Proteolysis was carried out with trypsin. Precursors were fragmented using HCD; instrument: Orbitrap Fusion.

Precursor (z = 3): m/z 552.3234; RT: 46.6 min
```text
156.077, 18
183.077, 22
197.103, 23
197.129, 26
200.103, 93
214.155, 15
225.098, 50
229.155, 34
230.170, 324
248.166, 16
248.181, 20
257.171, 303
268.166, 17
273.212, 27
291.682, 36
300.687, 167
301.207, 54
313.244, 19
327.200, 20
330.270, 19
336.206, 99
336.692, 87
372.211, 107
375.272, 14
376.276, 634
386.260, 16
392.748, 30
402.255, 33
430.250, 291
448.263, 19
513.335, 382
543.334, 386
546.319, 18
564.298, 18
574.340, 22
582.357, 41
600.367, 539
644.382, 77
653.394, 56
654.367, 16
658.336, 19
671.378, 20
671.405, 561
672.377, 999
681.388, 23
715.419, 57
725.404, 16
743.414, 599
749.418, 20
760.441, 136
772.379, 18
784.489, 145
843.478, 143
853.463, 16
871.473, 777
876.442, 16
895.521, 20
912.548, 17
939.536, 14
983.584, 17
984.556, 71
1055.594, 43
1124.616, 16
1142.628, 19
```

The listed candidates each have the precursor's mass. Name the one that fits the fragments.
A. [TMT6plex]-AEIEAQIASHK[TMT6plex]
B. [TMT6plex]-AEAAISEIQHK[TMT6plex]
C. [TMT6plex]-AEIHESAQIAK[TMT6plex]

A ([TMT6plex]-AEIEAQIASHK[TMT6plex]). Matching b and y ions: 20 for A, 6 for B and 4 for C.

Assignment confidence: firm
Ion assignments: b4 = 672.377, b6 = 871.473, y1 = 376.276, b5 = 743.414, y4 = 671.405, y3 = 600.367, b3 = 543.334, y2 = 513.335, intact tag = 230.170, y2++ = 257.171, b2 = 430.250, y3++ = 300.687, y5 = 784.489, a6 = 843.478, y4++ = 336.206, internal-AQ = 200.103, a4 = 644.382, b7 = 984.556, a5 = 715.419, y4-H2O = 653.394, b1 = 301.207, internal-SH = 225.098, b8 = 1055.594, y3-H2O = 582.357, y3-H2O++ = 291.682, a2 = 402.255, y5++ = 392.748, a1 = 273.212, internal-SH-CO = 197.103, y6-NH3 = 895.521, y4-H2O++ = 327.200, b9 = 1142.628, y6-NH3++ = 448.263, precursor-H2O+++ = 546.319, y7 = 983.584, y6 = 912.548, b5-H2O = 725.404, b6-H2O = 853.463, b4-H2O = 654.367, b9-H2O = 1124.616